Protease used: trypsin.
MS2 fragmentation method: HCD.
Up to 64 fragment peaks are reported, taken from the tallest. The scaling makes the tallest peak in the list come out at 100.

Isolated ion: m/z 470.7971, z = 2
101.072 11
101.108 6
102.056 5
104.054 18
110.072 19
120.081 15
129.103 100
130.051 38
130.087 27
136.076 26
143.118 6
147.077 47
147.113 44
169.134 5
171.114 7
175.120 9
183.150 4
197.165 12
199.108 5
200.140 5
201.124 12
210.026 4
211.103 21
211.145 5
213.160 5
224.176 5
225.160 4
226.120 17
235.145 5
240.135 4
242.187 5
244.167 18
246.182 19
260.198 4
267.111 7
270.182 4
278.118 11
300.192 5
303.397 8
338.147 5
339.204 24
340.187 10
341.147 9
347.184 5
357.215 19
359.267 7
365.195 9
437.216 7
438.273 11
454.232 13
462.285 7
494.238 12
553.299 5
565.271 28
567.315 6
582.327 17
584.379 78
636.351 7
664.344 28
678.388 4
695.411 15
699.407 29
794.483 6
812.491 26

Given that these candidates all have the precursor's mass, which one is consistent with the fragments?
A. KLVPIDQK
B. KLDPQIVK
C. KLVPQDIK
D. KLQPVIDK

B
Number of matched b and y ions: 5 for A, 12 for B, 6 for C and 5 for D.

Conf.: very high, 99%
Peak identities:
101.072  immonium Q
101.108  a1
129.103  y1-H2O
130.087  y1-NH3
147.113  y1
224.176  b2-H2O
225.160  b2-NH3
242.187  b2
244.167  y4++
246.182  y2
339.204  b3-H2O
340.187  b3-NH3
341.147  DPQ internal
357.215  b3
359.267  y3
438.273  PQIV internal
454.232  LDPQ internal
462.285  precursor-NH3++
582.327  b5
584.379  y5
678.388  b6-NH3
695.411  b6
699.407  y6
794.483  b7
812.491  y7